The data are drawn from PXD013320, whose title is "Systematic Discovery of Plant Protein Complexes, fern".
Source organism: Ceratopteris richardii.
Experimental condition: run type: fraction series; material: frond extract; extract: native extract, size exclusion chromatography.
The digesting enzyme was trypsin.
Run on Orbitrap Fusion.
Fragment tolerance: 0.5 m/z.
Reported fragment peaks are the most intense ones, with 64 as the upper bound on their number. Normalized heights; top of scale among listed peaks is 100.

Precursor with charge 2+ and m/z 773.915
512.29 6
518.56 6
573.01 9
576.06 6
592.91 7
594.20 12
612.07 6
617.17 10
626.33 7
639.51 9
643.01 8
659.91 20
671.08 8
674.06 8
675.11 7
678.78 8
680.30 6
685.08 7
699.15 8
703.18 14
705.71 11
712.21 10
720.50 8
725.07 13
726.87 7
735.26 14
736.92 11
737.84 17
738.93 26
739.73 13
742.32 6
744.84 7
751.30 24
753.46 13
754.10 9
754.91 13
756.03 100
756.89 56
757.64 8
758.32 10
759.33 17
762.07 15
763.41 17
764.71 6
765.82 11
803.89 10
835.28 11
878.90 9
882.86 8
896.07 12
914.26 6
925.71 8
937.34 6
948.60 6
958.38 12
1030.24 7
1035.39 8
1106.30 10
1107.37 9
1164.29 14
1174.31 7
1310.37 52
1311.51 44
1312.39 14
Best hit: HVFGASLVAATASTSK
Estimated probability: 0.99
Modifications: none
Elemental formula: C68H111N19O22
Theoretical neutral mass: 1545.8151 Da
Intensity explained: 21%
Bond coverage: 6 of 15
Source protein: Enoyl reductase (ER) domain-containing protein (KP509_05G034600, A0A8T2UMV8)
Protein positions: 260-275
Organism: Ceratopteris richardii
Precursor neutral mass: 1545.815 Da
Residues whose order the peaks leave open: H1-V2, F3-G4, V8-A10, T11-K16
Labelled peaks: 512.29 [b5] | 576.06 [y6-H2O] | 594.20 [y6] | 712.21 [b7] | 764.71 [precursor-H2O++] | 835.28 [y9] | 948.60 [y10] | 1035.39 [y11] | 1106.30 [y12] | 1107.37 [y12 iso1] | 1310.37 [y14] | 1311.51 [y14 iso1]